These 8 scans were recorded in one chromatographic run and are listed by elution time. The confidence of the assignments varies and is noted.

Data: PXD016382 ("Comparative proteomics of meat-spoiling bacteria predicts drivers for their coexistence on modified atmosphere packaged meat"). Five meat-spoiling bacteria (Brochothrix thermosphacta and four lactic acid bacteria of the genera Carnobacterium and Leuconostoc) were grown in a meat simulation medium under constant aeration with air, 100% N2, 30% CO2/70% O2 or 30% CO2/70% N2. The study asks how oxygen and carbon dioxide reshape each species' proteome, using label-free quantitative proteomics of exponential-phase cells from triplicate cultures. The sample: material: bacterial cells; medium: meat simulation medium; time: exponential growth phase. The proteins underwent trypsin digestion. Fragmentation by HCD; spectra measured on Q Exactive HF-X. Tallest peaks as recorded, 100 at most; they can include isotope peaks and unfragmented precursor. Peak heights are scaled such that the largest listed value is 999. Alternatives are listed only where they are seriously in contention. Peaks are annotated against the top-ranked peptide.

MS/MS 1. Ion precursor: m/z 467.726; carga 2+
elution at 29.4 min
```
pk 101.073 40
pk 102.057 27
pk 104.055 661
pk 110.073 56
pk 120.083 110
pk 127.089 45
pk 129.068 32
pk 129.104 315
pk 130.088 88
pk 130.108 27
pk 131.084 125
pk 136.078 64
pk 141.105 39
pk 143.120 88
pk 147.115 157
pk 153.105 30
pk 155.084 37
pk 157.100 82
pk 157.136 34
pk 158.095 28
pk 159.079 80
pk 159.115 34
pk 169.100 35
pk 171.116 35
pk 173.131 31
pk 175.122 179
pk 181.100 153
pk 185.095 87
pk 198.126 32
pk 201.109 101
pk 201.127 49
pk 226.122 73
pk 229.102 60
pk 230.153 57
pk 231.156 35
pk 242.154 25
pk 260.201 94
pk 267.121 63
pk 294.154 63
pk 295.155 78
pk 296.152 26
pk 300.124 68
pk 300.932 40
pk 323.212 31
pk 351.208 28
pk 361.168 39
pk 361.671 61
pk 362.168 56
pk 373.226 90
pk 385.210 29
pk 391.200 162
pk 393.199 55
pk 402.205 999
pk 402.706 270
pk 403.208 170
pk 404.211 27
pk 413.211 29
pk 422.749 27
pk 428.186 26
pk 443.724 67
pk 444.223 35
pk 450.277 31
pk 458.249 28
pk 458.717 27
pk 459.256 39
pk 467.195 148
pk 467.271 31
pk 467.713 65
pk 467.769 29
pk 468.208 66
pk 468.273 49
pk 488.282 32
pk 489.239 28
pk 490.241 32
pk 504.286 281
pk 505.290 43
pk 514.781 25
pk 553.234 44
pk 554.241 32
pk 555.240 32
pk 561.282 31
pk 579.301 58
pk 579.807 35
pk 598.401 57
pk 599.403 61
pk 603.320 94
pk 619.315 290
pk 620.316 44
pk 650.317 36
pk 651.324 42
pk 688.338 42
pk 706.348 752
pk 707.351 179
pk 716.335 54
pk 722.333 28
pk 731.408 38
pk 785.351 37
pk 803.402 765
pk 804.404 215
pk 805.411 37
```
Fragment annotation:
- y1 +R, 175.122
- y3 +SE, 391.200
- y4 +I, 504.286
- y5 +D, 619.315
- y6 +S, 706.348
- y7 +P, 803.402
- y7++, 402.205
- b2 +MP, 229.102
- y1-NH3, 158.095
- y6-H2O, 688.338
- y7-H2O++, 393.199
- a2, 201.109
- precursor-H2O++, 458.717
- PS-CO internal, 157.100
- IS-CO internal, 173.131
- PS internal, 185.095
- IS internal, 201.127
- PSD internal, 300.124
- PSDI internal, 413.211
- imm E, 102.057
- imm M, 104.055
- y7++ isotope, 402.706
- y7++ 2nd isotope, 403.208
- y4 isotope, 505.290
- y5 isotope, 620.316
- y6 isotope, 707.351
- y7 isotope, 804.404
- y7 2nd isotope, 805.411
Call: MPSDISER, 99%
Calculated mass: 933.4226 Da
Intensity explained: 59%

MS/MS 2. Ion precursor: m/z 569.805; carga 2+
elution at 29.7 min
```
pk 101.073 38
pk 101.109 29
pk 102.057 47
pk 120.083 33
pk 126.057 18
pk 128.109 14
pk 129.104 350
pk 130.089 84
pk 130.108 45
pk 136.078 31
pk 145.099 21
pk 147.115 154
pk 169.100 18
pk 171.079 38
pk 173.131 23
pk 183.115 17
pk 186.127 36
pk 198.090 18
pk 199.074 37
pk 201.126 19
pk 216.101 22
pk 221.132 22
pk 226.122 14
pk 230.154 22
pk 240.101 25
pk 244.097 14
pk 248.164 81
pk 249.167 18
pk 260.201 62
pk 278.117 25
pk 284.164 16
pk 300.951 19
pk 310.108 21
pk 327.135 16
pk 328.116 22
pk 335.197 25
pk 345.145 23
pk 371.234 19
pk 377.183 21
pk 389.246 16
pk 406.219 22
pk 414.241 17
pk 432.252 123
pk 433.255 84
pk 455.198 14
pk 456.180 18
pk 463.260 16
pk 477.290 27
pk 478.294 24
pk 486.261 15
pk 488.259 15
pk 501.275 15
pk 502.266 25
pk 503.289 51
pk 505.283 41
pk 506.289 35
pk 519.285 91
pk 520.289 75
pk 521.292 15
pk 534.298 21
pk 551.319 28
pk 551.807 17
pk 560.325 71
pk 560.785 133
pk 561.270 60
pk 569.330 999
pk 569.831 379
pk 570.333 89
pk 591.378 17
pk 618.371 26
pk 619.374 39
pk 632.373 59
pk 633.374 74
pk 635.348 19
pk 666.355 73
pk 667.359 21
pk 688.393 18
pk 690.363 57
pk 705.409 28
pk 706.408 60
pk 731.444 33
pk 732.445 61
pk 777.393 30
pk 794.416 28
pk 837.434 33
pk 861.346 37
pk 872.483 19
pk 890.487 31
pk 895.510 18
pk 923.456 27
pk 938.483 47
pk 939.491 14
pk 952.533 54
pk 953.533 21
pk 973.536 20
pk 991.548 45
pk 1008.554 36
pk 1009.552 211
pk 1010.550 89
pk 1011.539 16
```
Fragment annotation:
- y1 +K, 147.115
- y2 +I, 260.201
- y6, 732.445
- y7 +Y, 895.510
- y8 +N, 1009.552
- y8++, 505.283
- b2 +EN, 244.097
- y1-H2O, 129.104
- y1-NH3, 130.089
- y8-H2O, 991.548
- a1, 102.057
- a2, 216.101
- imm K, 101.109
- imm F, 120.083
- imm Y, 136.078
- y1-H2O isotope, 130.108
- y8 isotope, 1010.550
Call: ENYPDLFIK, 75%
Likely also present: KGGYVISPSTK (2+), giving b2 186.127, y2 248.164, y3 335.197, y4 432.252, y5 519.285, b6 618.371, y6 632.373, b7 705.409, y7 731.444, y10 1008.554

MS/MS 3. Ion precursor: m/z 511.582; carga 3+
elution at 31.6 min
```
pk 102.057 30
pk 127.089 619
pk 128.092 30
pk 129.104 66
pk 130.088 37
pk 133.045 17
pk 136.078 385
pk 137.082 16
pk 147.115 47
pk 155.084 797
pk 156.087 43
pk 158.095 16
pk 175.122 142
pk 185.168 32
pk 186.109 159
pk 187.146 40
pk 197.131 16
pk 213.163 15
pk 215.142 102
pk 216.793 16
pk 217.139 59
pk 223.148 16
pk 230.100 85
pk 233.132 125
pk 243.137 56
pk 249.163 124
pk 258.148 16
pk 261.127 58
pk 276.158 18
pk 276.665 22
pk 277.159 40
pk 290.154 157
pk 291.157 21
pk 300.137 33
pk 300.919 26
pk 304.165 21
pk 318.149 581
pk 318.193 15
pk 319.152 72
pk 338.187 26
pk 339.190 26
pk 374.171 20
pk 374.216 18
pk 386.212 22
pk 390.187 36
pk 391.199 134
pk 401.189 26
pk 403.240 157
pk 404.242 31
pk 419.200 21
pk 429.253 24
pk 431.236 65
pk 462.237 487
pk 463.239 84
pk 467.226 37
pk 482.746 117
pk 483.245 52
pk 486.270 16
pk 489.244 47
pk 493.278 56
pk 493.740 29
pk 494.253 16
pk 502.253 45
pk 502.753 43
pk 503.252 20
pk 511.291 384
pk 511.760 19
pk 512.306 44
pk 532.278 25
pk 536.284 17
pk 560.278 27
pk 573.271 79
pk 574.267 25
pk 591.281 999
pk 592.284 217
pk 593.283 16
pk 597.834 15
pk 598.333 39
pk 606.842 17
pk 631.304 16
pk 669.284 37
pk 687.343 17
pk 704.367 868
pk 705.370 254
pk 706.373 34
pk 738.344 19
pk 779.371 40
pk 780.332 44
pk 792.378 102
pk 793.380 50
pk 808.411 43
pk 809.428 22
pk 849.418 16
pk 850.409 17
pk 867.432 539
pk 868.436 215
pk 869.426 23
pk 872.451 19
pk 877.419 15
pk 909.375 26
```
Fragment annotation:
- y1 +K, 147.115
- y2 +E, 276.158
- y4 +M[Oxidation]L, 536.284
- b3 +LSH, 338.187
- b4 +E, 467.226
- y1-H2O, 129.104
- y1-NH3, 130.088
- y2-H2O, 258.148
- imm E, 102.057
- imm C(cam), 133.045
Call: LSHEIC[Carbamidomethyl]EQM[Oxidation]LEK, 90%
Calculated mass: 1531.7011 Da
Intensity explained: 3%
Likely also present: GPYLEASER (2+), giving b2 155.084, y1 175.122, y2 304.165, b3 318.149, y3 391.199, b4 431.236, y4 462.237, b5 560.278, y5 591.281, y6 704.367, y7 867.432

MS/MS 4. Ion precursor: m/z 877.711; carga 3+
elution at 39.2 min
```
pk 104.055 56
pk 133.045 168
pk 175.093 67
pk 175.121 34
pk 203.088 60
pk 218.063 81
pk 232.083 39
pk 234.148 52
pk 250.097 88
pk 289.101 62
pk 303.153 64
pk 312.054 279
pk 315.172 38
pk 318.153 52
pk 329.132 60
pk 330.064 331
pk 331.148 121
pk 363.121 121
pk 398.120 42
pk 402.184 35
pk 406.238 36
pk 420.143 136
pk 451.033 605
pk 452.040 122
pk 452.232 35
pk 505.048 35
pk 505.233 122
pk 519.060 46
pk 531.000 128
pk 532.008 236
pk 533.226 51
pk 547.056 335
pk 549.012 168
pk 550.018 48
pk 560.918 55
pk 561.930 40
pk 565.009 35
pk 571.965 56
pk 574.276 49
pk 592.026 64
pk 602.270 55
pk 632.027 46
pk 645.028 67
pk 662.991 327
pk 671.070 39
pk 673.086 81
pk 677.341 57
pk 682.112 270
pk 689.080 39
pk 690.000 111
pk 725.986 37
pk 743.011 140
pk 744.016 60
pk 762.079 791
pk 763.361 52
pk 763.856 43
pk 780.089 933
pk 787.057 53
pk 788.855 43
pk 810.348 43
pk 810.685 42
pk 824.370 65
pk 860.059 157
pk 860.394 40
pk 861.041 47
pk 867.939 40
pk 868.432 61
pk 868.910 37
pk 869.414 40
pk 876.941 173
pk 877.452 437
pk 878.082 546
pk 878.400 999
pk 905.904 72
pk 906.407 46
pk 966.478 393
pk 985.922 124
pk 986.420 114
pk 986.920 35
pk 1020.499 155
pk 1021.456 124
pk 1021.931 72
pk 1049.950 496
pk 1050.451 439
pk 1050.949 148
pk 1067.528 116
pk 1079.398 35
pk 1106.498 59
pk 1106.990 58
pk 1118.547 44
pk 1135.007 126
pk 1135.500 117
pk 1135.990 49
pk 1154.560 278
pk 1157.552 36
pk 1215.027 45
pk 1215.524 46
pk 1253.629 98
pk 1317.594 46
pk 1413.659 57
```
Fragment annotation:
- y2 +SK, 234.148
- y4 +TA, 406.238
- y10, 1020.499
- y11 +H, 1157.552
- y12 +C[Carbamidomethyl], 1317.594
- y14++ +C[Carbamidomethyl]V, 788.855
- y15++ +A, 824.370
- y16++ +Y, 905.904
- y17++ +C[Carbamidomethyl], 985.922
- y19++ +GA, 1049.950
- y20++ +I, 1106.498
- y21++ +G, 1135.007
- y22++ +C[Carbamidomethyl], 1215.027
- y22+++, 810.348
- b2 +MA, 203.088
- b3 +C[Carbamidomethyl], 363.121
- b4 +G, 420.143
- b5 +I, 533.226
- a2, 175.093
- a5, 505.233
- imm M, 104.055
- imm C(cam), 133.045
- y22+++ isotope, 810.685
- y16++ isotope, 906.407
- y17++ isotope, 986.420
- y17++ 2nd isotope, 986.920
- y19++ isotope, 1050.451
- y19++ 2nd isotope, 1050.949
- y20++ isotope, 1106.990
- y21++ isotope, 1135.500
- y22++ isotope, 1215.524
Call: MAC[Carbamidomethyl]GIGAC[Carbamidomethyl]YAC[Carbamidomethyl]VC[Carbamidomethyl]HPTTGEETASK, 99%
Calculated mass: 2630.0692 Da
Intensity explained: 24%

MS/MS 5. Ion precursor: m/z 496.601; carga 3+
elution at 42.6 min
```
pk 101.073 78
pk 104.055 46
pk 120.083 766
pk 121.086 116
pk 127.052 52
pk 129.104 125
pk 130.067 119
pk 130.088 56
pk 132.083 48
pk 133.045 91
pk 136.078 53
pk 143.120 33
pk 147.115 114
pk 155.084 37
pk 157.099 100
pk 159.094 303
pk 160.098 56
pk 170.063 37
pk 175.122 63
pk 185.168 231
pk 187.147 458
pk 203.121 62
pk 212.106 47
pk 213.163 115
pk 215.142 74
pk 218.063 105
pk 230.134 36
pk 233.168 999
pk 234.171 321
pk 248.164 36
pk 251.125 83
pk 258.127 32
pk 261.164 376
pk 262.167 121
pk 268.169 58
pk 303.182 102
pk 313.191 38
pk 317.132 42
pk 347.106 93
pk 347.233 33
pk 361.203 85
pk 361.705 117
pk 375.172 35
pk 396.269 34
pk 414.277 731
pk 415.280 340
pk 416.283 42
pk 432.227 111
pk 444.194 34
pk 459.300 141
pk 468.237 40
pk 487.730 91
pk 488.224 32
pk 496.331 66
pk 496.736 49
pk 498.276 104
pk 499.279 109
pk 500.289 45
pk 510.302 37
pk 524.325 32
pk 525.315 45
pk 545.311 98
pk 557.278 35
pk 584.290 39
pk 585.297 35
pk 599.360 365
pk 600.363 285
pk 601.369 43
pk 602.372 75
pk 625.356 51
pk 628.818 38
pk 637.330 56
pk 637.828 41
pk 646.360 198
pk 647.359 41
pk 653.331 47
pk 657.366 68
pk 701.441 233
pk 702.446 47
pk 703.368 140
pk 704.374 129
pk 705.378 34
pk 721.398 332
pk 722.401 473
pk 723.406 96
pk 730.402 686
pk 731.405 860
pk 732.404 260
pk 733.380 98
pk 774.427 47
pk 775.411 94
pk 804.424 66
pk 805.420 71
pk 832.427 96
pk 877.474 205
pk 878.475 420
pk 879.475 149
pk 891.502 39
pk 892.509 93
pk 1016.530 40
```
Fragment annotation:
- y1 +K, 147.115
- y4 +PSK, 459.300
- y6 +WE, 774.427
- y8 +NQ, 1016.530
- y10++ +WA, 637.330
- b2 +TL, 215.142
- y1-H2O, 129.104
- y1-NH3, 130.088
- y10-NH3++, 628.818
- a2, 187.147
- imm Q, 101.073
- imm W, 159.094
- imm W isotope, 160.098
- y10++ isotope, 637.828
Call: TLWANQWEPSKK, 90%
Calculated mass: 1486.7569 Da
Intensity explained: 11%
Likely also present: IFMGQPGLK (2+), giving b2 261.164, y4 414.277, y6 599.360, y7 730.402, y8 877.474

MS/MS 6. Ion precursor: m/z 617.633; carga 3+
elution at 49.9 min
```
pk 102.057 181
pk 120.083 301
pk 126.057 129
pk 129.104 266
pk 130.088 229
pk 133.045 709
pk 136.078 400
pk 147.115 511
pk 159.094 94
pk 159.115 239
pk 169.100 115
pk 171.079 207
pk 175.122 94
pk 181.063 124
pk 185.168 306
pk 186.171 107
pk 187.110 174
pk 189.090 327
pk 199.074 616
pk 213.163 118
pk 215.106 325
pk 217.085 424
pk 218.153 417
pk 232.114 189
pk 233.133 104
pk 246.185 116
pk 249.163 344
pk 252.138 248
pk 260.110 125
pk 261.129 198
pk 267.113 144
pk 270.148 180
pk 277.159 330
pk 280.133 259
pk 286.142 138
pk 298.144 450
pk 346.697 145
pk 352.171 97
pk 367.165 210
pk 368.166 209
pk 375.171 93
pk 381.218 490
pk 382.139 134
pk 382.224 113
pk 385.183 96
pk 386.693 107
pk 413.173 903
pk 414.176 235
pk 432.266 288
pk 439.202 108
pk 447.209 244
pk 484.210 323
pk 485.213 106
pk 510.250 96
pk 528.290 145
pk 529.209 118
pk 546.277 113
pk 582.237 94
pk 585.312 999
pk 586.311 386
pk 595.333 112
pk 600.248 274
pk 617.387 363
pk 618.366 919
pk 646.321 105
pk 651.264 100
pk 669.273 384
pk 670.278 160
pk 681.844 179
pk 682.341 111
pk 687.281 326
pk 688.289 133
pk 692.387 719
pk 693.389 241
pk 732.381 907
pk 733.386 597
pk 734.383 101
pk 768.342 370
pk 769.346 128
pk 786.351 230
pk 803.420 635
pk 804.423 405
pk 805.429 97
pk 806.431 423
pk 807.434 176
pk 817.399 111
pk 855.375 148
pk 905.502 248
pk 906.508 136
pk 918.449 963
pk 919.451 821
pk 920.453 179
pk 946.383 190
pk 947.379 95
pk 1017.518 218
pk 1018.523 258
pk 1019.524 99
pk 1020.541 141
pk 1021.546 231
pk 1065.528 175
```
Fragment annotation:
- y1 +K, 147.115
- y2 +V, 246.185
- y3 +W, 432.266
- y4 +Y, 595.333
- y5 +P, 692.387
- y5++, 346.697
- y6 +N, 806.431
- y7 +V, 905.502
- y8 +C[Carbamidomethyl], 1065.528
- b2 +EH, 267.113
- b3 +D, 382.139
- b4 +F, 529.209
- b5 +A, 600.248
- b6 +S, 687.281
- b7 +V, 786.351
- b8 +C[Carbamidomethyl], 946.383
- y1-H2O, 129.104
- y1-NH3, 130.088
- b5-H2O, 582.237
- b6-H2O, 669.273
- b7-H2O, 768.342
- a1, 102.057
- NPY internal, 375.171
- PYW internal, 447.209
- PYWV internal, 546.277
- imm F, 120.083
- imm C(cam), 133.045
- imm Y, 136.078
- imm W, 159.094
- b6-H2O isotope, 670.278
- b6 isotope, 688.289
- y5 isotope, 693.389
- b7-H2O isotope, 769.346
- y6 isotope, 807.434
- y7 isotope, 906.508
- b8 isotope, 947.379
Call: EHDFASVC[Carbamidomethyl]VNPYWVK, 99%
Calculated mass: 1849.8458 Da
Intensity explained: 32%
Likely also present: ESVDAFGFYAK (2+), giving b2 217.085, y2 218.153, y3 381.218, y4 528.290, y5 585.312, y6 732.381, y7 803.420, y8 918.449, y9 1017.518

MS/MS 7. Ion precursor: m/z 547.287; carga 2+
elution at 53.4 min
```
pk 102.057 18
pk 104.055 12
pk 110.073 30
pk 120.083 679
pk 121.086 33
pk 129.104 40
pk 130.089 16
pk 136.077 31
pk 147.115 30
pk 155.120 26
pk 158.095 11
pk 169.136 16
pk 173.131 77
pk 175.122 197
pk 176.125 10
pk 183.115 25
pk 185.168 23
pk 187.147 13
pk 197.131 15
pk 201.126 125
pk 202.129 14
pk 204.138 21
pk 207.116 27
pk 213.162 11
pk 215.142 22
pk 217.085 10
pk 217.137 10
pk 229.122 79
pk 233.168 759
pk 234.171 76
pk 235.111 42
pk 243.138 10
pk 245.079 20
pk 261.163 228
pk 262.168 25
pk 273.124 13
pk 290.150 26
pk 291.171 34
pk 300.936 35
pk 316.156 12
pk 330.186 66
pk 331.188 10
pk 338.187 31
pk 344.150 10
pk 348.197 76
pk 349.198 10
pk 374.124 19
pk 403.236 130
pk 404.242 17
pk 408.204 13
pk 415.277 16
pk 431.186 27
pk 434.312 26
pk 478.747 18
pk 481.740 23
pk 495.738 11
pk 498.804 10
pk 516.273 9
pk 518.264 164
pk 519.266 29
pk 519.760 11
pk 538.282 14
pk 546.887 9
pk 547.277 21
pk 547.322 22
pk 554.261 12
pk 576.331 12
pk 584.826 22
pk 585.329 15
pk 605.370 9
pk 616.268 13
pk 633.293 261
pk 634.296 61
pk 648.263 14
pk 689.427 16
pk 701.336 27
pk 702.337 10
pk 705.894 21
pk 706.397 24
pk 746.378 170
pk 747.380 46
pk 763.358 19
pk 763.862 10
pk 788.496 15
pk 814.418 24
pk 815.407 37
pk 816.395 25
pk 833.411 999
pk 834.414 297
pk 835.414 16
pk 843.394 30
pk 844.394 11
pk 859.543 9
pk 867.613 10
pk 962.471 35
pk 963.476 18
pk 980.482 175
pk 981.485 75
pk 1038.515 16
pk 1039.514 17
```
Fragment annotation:
- y1 +R, 175.122
- y2 +D, 290.150
- y3 +I, 403.236
- y4 +D, 518.264
- y5 +D, 633.293
- y6 +L, 746.378
- y7 +S, 833.411
- y8 +F, 980.482
- b2 +LF, 261.163
- b3 +S, 348.197
- y1-NH3, 158.095
- y2-NH3, 273.124
- y5-NH3, 616.268
- y7-H2O, 815.407
- y7-H2O++, 408.204
- y8-H2O, 962.471
- y8-H2O++, 481.740
- b3-H2O, 330.186
- a2, 233.168
- precursor-H2O++, 538.282
- SL-CO internal, 173.131
- SL-H2O internal, 183.115
- SL internal, 201.126
- FS-CO internal, 207.116
- LD internal, 229.122
- FS internal, 235.111
- SLD internal, 316.156
- LDD internal, 344.150
- SLDD internal, 431.186
- imm F, 120.083
- imm F isotope, 121.086
- y1 isotope, 176.125
- SL internal isotope, 202.129
- a2 isotope, 234.171
- b2 isotope, 262.168
- b3-H2O isotope, 331.188
- b3 isotope, 349.198
- y3 isotope, 404.242
- y4 isotope, 519.266
- y5 isotope, 634.296
- y6 isotope, 747.380
- y7 isotope, 834.414
- y7 2nd isotope, 835.414
- y8-H2O isotope, 963.476
- y8 isotope, 981.485
Call: LFSLDDIDR, 99%
Calculated mass: 1092.5451 Da
Intensity explained: 84%

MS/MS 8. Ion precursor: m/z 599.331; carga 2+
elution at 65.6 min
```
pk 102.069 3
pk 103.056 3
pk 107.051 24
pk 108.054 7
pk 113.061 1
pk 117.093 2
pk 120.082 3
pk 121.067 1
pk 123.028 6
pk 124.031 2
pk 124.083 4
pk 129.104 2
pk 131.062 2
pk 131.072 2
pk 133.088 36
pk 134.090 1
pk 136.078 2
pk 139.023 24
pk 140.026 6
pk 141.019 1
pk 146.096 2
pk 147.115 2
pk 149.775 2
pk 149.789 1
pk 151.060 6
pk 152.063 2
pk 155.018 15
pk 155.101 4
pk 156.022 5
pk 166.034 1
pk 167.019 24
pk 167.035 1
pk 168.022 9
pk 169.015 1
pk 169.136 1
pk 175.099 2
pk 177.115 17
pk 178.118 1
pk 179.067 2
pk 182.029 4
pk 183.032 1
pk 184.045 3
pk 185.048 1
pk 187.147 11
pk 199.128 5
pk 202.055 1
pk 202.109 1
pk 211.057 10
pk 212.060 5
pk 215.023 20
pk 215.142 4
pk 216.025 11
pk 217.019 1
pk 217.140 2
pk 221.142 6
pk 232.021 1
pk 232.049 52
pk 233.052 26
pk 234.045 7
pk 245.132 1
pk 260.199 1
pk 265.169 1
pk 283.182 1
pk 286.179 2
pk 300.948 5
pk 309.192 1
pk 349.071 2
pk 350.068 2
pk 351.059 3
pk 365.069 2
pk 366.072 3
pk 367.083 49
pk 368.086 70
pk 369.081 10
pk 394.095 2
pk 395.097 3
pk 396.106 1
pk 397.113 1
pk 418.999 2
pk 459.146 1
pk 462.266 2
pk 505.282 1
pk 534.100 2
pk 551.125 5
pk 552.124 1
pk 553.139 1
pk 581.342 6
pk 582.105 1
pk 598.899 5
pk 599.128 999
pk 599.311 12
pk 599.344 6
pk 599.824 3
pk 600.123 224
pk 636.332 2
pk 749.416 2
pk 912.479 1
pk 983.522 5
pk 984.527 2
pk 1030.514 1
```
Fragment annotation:
- y1 +K, 147.115
- y2 +L, 260.199
- y4 +NM, 505.282
- y5 +M, 636.332
- y6 +L, 749.416
- y7 +Y, 912.479
- y8 +A, 983.522
- b2 +TL, 215.142
- b3 +A, 286.179
- y1-H2O, 129.104
- a2, 187.147
- imm Y, 136.078
- y8 isotope, 984.527
Call: TLAYLMNMLK, 90%
Calculated mass: 1196.6297 Da
Intensity explained: 2%